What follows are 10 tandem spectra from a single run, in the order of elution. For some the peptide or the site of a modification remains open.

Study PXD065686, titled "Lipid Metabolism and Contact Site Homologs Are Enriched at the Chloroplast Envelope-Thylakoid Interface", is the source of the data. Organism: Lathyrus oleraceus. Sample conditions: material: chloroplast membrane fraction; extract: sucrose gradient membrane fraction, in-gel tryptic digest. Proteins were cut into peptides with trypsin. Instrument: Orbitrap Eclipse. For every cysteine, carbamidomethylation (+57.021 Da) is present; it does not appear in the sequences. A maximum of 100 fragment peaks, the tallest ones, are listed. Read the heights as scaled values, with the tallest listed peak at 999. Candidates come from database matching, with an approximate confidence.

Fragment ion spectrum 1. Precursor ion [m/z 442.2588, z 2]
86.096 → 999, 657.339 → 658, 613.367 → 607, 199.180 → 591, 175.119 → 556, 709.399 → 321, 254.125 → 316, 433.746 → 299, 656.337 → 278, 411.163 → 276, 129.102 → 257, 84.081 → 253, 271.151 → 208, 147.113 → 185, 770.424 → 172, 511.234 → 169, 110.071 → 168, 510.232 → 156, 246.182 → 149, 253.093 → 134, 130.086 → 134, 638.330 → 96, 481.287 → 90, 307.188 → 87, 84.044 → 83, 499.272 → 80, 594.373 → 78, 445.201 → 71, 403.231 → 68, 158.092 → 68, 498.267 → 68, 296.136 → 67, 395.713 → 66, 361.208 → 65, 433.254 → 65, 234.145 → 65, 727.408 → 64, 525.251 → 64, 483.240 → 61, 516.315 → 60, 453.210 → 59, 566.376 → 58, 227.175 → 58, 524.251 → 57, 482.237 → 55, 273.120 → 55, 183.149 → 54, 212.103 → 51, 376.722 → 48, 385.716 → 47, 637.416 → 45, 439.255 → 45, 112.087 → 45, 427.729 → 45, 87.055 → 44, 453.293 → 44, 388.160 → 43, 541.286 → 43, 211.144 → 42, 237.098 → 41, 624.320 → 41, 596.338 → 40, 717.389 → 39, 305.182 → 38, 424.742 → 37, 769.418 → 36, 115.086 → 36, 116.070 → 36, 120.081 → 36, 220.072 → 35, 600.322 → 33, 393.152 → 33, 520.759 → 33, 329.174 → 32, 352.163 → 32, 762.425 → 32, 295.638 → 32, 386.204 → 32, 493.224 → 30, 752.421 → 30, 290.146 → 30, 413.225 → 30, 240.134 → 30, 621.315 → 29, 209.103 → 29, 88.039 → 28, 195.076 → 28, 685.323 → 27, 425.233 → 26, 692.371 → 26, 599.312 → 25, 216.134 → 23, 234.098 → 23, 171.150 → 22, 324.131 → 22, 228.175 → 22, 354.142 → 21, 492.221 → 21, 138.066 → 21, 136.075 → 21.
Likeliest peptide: NRPILDR
Reliability: 0.99
Mods: none
Monoisotopic mass: 882.5035 Da
Mass error: -0.6 ppm
Residues whose order the peaks leave open: N1-R2
Ions assigned: 175.119 y1 | 290.146 y2 | 403.231 y3 | 516.315 y4 | 613.367 y5 | 307.188 y5 2+ | 271.151 b2 | 481.287 b4 | 594.373 b5 | 709.399 b6 | 158.092 y1-NH3 | 273.120 y2-NH3 | 386.204 y3-NH3 | 596.338 y5-NH3 | 376.722 y6-NH3 2+ | 254.125 b2-NH3 | 692.371 b6-NH3 | 87.055 a1 | 453.293 a4 | 566.376 a5 | 433.254 p-H2O 2+ | 433.746 p-NH3 2+ | 439.255 internal-PILD | 86.096 imm. L/I | 88.039 imm. D | 112.087 imm. R-NH3
Probably mixed in: LIGTHDVK, 2+, precursor 441.76. Ions: 147.113 y1 | 227.175 b2 | 246.182 y2 | 361.208 y3 | 498.267 y4 | 599.312 y5 | 656.337 y6 | 769.418 y7

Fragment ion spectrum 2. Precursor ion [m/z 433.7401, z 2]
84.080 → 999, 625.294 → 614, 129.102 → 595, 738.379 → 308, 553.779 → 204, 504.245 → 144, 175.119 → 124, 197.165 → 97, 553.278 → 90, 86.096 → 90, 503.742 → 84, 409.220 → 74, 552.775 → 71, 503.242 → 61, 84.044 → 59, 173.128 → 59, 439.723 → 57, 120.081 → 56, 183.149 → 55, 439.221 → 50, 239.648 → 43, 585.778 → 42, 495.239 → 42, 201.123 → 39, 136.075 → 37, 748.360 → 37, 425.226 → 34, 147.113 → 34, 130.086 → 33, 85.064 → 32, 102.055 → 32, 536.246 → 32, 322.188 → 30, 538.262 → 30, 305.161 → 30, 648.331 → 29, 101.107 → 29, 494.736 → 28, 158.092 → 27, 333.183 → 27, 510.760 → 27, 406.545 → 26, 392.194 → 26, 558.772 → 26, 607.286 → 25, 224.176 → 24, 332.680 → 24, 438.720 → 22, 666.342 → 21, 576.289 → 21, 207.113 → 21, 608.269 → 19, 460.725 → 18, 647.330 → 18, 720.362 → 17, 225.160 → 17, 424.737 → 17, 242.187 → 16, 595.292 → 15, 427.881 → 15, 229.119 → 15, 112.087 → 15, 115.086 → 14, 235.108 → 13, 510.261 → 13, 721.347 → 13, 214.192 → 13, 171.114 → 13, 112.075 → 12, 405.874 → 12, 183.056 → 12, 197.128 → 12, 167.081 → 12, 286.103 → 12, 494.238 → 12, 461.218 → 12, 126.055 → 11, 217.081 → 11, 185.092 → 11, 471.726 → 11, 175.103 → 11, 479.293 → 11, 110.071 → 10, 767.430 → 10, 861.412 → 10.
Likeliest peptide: KISESFR
Reliability: 0.99
Mods: none
Monoisotopic mass: 865.4658 Da
Mass error: -0.1 ppm
Residues whose order the peaks leave open: none
Ions assigned: 175.119 y1 | 322.188 y2 | 409.220 y3 | 538.262 y4 | 625.294 y5 | 738.379 y6 | 242.187 b2 | 158.092 y1-NH3 | 305.161 y2-NH3 | 392.194 y3-NH3 | 607.286 y5-H2O | 608.269 y5-NH3 | 720.362 y6-H2O | 721.347 y6-NH3 | 224.176 b2-H2O | 225.160 b2-NH3 | 101.107 a1 | 214.192 a2 | 424.737 p-H2O 2+ | 425.226 p-NH3 2+ | 84.044 imm. E-H2O | 84.080 imm. K-NH3 | 86.096 imm. L/I | 102.055 imm. E | 112.087 imm. R-NH3 | 120.081 imm. F

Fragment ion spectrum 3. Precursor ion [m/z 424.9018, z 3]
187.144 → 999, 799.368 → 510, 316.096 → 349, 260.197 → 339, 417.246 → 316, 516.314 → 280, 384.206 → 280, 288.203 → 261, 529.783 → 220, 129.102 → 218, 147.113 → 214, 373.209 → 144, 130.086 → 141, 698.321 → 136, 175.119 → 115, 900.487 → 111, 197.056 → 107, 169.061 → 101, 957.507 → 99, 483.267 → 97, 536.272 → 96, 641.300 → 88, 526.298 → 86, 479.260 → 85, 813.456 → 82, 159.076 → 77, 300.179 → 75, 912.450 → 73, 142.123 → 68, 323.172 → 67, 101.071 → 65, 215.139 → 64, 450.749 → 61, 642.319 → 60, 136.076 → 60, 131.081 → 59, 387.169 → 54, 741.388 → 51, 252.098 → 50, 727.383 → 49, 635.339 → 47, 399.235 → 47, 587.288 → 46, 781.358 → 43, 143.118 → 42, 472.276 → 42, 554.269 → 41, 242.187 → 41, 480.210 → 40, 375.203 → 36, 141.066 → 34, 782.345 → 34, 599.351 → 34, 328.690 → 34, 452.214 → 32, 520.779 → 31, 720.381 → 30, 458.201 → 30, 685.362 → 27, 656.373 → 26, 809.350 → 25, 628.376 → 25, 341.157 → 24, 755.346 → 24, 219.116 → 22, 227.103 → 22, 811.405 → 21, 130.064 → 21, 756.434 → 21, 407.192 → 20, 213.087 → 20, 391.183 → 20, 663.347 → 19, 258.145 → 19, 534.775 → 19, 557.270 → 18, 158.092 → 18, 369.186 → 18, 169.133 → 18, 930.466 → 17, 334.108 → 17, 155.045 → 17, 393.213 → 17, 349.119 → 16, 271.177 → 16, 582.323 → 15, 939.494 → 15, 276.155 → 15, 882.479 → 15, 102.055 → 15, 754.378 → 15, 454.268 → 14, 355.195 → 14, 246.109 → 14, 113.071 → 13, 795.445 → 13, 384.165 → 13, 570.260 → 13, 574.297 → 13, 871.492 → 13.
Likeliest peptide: TITGSGQRPDLK
Reliability: 0.99
Mods: none
Monoisotopic mass: 1271.6834 Da
Mass error: +0.2 ppm
Residues whose order the peaks leave open: T1-I2, P9-D10
Ions assigned: 147.113 y1 | 260.197 y2 | 472.276 y4 | 628.376 y5 | 756.434 y6 | 813.456 y7 | 900.487 y8 | 450.749 y8 2+ | 957.507 y9 | 479.260 y9 2+ | 529.783 y10 2+ | 215.139 b2 | 373.209 b4 | 129.102 y1-H2O | 130.086 y1-NH3 | 242.187 y2-H2O | 454.268 y4-H2O | 795.445 y7-H2O | 882.479 y8-H2O | 939.494 y9-H2O | 520.779 y10-H2O 2+ | 355.195 b4-H2O | 187.144 a2 | 246.109 internal-TGS | 369.186 internal-RPD | 101.071 imm. Q
Probably mixed in: EGM[Oxidation]VELR, 2+, precursor 425.21. Ions: 175.119 y1 | 288.203 y2 | 334.108 b3 | 417.246 y3 | 516.314 y4 | 663.347 y5

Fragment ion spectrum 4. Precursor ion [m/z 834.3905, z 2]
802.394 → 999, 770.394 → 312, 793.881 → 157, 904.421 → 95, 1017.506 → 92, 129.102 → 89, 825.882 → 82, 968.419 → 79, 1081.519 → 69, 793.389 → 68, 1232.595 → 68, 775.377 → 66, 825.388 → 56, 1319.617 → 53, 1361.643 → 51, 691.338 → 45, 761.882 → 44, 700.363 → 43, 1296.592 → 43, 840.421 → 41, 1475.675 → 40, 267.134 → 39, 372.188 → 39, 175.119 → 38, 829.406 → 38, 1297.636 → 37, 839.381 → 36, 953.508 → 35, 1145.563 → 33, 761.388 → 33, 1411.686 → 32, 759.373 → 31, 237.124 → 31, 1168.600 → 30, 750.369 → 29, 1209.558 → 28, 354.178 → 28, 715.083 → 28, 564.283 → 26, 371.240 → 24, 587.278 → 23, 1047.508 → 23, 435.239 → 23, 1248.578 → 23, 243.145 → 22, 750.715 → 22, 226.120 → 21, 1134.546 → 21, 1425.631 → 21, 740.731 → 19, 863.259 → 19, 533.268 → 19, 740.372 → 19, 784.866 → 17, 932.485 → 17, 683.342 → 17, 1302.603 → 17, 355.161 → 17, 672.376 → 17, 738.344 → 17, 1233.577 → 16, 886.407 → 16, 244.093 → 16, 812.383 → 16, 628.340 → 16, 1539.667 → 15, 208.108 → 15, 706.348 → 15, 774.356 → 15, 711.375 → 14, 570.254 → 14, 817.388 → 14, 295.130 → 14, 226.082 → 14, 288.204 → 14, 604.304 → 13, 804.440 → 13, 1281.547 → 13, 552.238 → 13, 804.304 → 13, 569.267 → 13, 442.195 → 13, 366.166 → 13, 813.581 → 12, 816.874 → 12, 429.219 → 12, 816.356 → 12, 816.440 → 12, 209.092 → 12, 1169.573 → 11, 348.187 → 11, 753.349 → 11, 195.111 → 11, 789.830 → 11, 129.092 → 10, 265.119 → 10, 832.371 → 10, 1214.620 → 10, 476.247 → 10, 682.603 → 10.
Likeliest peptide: KNESQLEM[Oxidation]QEM[Oxidation]IR
Reliability: 0.99
Mods: oxidation on M8 and oxidation on M11
Monoisotopic mass: 1666.7655 Da
Mass error: +0.6 ppm
Residues whose order the peaks leave open: M8-Q9
Ions assigned: 175.119 y1 | 288.204 y2 | 435.239 y3 | 564.283 y4 | 839.381 y6 | 968.419 y7 | 1209.558 y9 | 1296.592 y10 | 1425.631 y11 | 1539.667 y12 | 243.145 b2 | 372.188 b3 | 587.278 b5 | 700.363 b6 | 829.406 b7 | 371.240 y3-CH4SO | 628.340 y5-CH4SO | 775.377 y6-CH4SO | 904.421 y7-CH4SO | 1017.506 y8-CH4SO | 1145.563 y9-CH4SO | 1232.595 y10-CH4SO | 1361.643 y11-CH4SO | 1475.675 y12-CH4SO | 226.120 b2-NH3 | 354.178 b3-H2O | 355.161 b3-NH3 | 442.195 b4-NH3 | 569.267 b5-H2O | 570.254 b5-NH3 | 683.342 b6-NH3 | 812.383 b7-NH3 | 802.394 p-CH4SO 2+ | 825.388 p-H2O 2+ | 825.882 p-NH3 2+

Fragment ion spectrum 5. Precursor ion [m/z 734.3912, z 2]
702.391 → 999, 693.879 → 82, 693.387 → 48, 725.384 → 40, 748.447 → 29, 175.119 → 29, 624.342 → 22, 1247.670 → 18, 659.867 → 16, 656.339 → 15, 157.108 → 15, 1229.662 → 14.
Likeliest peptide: RPPQPSIM[Oxidation]QIER
Reliability: 0.60
Ions assigned: 175.119 y1 | 656.339 y11 2+ | 157.108 y1-H2O | 1247.670 y11-CH4SO | 624.342 y11-CH4SO 2+ | 1229.662 b11-CH4SO | 702.391 p-CH4SO 2+ | 725.384 p-H2O 2+

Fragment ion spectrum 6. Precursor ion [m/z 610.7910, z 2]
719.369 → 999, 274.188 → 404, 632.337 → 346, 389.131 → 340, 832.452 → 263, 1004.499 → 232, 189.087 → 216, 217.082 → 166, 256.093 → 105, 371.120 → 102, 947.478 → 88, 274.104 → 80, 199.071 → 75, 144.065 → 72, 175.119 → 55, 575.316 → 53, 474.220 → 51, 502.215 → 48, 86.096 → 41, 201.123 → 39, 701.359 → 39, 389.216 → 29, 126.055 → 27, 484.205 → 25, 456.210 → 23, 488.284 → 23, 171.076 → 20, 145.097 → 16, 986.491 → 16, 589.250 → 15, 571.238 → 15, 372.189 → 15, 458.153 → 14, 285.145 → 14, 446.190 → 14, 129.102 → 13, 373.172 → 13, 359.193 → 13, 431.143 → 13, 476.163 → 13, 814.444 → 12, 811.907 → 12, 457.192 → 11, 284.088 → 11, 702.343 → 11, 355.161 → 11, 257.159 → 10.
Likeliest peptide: DTGDISGSVDVR
Reliability: 0.99
Mods: none
Monoisotopic mass: 1219.5681 Da
Mass error: -0.5 ppm
Residues whose order the peaks leave open: D1-T2
Ions assigned: 175.119 y1 | 274.188 y2 | 389.216 y3 | 488.284 y4 | 575.316 y5 | 632.337 y6 | 719.369 y7 | 832.452 y8 | 947.478 y9 | 1004.499 y10 | 217.082 b2 | 274.104 b3 | 389.131 b4 | 502.215 b5 | 589.250 b6 | 257.159 y2-NH3 | 372.189 y3-NH3 | 701.359 y7-H2O | 702.343 y7-NH3 | 814.444 y8-H2O | 986.491 y10-H2O | 199.071 b2-H2O | 256.093 b3-H2O | 371.120 b4-H2O | 484.205 b5-H2O | 571.238 b6-H2O | 189.087 a2 | 474.220 a5 | 201.123 internal-IS | 373.172 internal-GDIS | 86.096 imm. L/I

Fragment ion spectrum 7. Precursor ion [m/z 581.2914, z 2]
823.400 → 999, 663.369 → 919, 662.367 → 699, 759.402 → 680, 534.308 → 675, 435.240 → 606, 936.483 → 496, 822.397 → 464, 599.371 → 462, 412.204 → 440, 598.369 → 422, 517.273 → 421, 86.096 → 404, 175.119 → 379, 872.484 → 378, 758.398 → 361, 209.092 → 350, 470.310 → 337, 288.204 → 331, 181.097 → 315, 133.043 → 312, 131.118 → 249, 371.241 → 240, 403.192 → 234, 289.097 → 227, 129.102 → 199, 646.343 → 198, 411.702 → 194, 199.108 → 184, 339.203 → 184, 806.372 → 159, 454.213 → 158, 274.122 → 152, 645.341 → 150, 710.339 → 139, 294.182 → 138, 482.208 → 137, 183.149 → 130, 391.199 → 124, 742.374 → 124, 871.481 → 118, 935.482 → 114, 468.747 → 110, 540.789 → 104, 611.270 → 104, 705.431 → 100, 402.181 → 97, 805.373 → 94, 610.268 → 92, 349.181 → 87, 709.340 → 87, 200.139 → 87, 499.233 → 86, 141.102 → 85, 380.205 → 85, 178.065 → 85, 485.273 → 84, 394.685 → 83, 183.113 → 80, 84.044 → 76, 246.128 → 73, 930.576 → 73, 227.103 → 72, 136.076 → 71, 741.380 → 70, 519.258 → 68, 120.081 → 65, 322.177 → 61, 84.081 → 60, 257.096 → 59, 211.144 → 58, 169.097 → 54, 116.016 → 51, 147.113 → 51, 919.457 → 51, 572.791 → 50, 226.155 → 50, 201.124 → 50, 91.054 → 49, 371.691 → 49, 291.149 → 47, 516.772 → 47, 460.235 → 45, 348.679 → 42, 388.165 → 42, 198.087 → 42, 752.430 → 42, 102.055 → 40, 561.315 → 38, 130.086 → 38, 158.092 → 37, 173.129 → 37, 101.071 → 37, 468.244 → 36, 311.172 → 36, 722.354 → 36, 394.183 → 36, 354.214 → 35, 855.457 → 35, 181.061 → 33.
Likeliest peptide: EPLCQVM[Oxidation]LR
Reliability: 0.99
Mods: oxidation on M7
Monoisotopic mass: 1160.5682 Da
Mass error: +0.0 ppm
Residues whose order the peaks leave open: none
Ions assigned: 175.119 y1 | 288.204 y2 | 435.240 y3 | 534.308 y4 | 662.367 y5 | 822.397 y6 | 411.702 y6 2+ | 935.482 y7 | 468.244 y7 2+ | 516.772 y8 2+ | 227.103 b2 | 158.092 y1-NH3 | 371.241 y3-CH4SO | 470.310 y4-CH4SO | 598.369 y5-CH4SO | 645.341 y5-NH3 | 758.398 y6-CH4SO | 805.373 y6-NH3 | 403.192 y6-NH3 2+ | 871.481 y7-CH4SO | 209.092 b2-H2O | 322.177 b3-H2O | 482.208 b4-H2O | 610.268 b5-H2O | 709.340 b6-H2O | 102.055 a1 | 199.108 a2 | 388.165 internal-CQV | 402.181 internal-LCQ | 499.233 internal-PLCQ | 84.044 imm. E-H2O | 86.096 imm. L/I | 101.071 imm. Q | 133.043 imm. C(cam)

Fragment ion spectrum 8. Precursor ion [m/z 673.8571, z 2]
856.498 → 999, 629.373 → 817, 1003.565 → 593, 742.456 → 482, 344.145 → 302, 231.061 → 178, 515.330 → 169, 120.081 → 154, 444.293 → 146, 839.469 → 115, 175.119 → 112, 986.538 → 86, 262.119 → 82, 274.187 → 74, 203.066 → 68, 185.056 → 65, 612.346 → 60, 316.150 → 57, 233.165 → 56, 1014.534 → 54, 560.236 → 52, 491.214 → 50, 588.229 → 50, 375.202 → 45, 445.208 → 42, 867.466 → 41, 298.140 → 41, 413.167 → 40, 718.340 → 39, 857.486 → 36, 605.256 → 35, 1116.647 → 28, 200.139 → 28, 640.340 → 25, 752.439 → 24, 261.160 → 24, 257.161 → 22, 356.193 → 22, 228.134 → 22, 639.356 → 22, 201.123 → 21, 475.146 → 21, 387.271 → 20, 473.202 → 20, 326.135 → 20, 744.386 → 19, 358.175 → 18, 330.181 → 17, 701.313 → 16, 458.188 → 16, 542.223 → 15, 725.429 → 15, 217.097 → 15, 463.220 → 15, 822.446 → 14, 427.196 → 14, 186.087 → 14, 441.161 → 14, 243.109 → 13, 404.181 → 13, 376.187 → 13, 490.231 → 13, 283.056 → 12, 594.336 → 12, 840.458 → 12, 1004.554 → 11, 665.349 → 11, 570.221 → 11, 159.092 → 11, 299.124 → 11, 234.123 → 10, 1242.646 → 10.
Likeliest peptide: DDLFNINAGIVR
Reliability: 0.99
Mods: none
Monoisotopic mass: 1345.6990 Da
Mass error: +0.5 ppm
Residues whose order the peaks leave open: none
Ions assigned: 175.119 y1 | 274.187 y2 | 387.271 y3 | 444.293 y4 | 515.330 y5 | 629.373 y6 | 742.456 y7 | 856.498 y8 | 1003.565 y9 | 1116.647 y10 | 231.061 b2 | 344.145 b3 | 491.214 b4 | 605.256 b5 | 718.340 b6 | 257.161 y2-NH3 | 612.346 y6-NH3 | 725.429 y7-NH3 | 839.469 y8-NH3 | 986.538 y9-NH3 | 326.135 b3-H2O | 473.202 b4-H2O | 588.229 b5-NH3 | 701.313 b6-NH3 | 203.066 a2 | 316.150 a3 | 463.220 a4 | 665.349 p-NH3 2+ | 186.087 internal-NA | 200.139 internal-NI-CO | 228.134 internal-NI | 233.165 internal-LF-CO | 234.123 internal-FN-CO | 243.109 internal-NAG | 261.160 internal-LF | 262.119 internal-FN | 356.193 internal-INAG | 375.202 internal-LFN | 376.187 internal-DLF | 490.231 internal-DLFN | 120.081 imm. F

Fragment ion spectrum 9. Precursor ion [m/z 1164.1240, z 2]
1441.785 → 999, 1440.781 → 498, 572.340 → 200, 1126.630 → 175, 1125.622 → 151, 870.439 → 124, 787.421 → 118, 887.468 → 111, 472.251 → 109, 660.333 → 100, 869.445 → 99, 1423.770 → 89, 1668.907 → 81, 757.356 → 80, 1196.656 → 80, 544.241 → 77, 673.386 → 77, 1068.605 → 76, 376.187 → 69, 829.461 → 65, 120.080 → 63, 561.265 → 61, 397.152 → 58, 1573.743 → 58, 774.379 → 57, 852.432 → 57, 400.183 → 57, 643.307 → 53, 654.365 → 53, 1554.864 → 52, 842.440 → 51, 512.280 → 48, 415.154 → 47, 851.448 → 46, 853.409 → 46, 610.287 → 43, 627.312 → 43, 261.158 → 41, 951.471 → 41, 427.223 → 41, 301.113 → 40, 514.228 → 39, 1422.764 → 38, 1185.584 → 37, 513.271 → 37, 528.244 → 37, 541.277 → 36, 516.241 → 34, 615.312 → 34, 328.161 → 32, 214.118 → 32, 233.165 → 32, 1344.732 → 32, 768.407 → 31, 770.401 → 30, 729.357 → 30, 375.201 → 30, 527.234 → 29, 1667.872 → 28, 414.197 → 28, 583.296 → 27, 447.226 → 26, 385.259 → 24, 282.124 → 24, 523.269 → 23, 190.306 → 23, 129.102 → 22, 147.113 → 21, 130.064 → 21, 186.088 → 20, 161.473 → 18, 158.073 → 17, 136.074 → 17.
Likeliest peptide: FLDANVNIPFAGPAINTPSLQK
Reliability: 0.99
Mods: none
Monoisotopic mass: 2326.2321 Da
Mass error: +0.6 ppm
Residues whose order the peaks leave open: F1-L2, P9-F10, P13-I15, P18-Q21
Ions assigned: 147.113 y1 | 572.340 y5 | 673.386 y6 | 787.421 y7 | 1068.605 y10 | 1125.622 y11 | 1196.656 y12 | 1440.781 y14 | 261.158 b2 | 376.187 b3 | 447.226 b4 | 561.265 b5 | 660.333 b6 | 774.379 b7 | 887.468 b8 | 129.102 y1-H2O | 770.401 y7-NH3 | 1422.764 y14-H2O | 1423.770 y14-NH3 | 544.241 b5-NH3 | 643.307 b6-NH3 | 757.356 b7-NH3 | 869.445 b8-H2O | 870.439 b8-NH3 | 1185.584 b11-NH3 | 233.165 a2 | 186.088 internal-AN | 214.118 internal-NV | 301.113 internal-DAN | 328.161 internal-NVN | 400.183 internal-DANV | 414.197 internal-LDAN | 472.251 internal-NIPF | 541.277 internal-PFAGPA | 120.080 imm. F | 1126.630 y11 isotope

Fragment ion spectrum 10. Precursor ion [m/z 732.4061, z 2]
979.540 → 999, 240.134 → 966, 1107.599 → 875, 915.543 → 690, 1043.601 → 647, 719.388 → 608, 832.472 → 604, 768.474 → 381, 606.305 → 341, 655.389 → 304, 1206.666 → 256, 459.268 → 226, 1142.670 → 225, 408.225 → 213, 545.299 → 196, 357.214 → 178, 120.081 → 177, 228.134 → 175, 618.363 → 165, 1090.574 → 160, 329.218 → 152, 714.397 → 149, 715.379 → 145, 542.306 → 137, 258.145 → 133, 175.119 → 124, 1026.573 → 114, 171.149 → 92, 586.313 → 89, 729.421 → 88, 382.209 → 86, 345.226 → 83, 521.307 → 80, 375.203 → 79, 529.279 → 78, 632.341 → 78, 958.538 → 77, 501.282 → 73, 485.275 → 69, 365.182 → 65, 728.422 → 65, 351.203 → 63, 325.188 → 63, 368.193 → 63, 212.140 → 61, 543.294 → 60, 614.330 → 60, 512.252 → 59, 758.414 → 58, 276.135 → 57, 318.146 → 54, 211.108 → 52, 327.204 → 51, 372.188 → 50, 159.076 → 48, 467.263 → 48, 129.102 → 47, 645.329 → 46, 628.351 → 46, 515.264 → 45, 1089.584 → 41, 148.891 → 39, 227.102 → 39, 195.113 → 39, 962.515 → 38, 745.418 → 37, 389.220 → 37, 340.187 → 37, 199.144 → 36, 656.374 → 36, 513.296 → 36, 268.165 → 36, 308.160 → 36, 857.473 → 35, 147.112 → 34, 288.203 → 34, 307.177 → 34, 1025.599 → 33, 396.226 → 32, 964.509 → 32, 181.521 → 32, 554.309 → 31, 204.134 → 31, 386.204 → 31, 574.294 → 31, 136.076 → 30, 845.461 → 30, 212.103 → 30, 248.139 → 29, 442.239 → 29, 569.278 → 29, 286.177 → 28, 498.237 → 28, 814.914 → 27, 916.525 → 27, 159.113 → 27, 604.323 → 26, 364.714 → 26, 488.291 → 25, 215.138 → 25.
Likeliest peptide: ASVVQFLLM[Oxidation]NGLR
Reliability: 0.99
Mods: oxidation on M9
Monoisotopic mass: 1462.7966 Da
Mass error: +0.7 ppm
Residues whose order the peaks leave open: A1-S2
Ions assigned: 175.119 y1 | 288.203 y2 | 345.226 y3 | 459.268 y4 | 606.305 y5 | 719.388 y6 | 832.472 y7 | 979.540 y8 | 1107.599 y9 | 554.309 y9 2+ | 1206.666 y10 | 159.076 b2 | 258.145 b3 | 357.214 b4 | 485.275 b5 | 632.341 b6 | 745.418 b7 | 442.239 y4-NH3 | 542.306 y5-CH4SO | 655.389 y6-CH4SO | 768.474 y7-CH4SO | 408.225 y7-NH3 2+ | 915.543 y8-CH4SO | 962.515 y8-NH3 | 1043.601 y9-CH4SO | 1090.574 y9-NH3 | 1142.670 y10-CH4SO | 240.134 b3-H2O | 467.263 b5-H2O | 614.330 b6-H2O | 329.218 a4 | 171.149 internal-VV-CO | 199.144 internal-VV | 228.134 internal-VQ | 248.139 internal-QF-CO | 268.165 internal-SVV-H2O | 276.135 internal-QF | 286.177 internal-SVV | 327.204 internal-VVQ | 375.203 internal-VQF | 389.220 internal-QFL | 488.291 internal-VQFL | 120.081 imm. F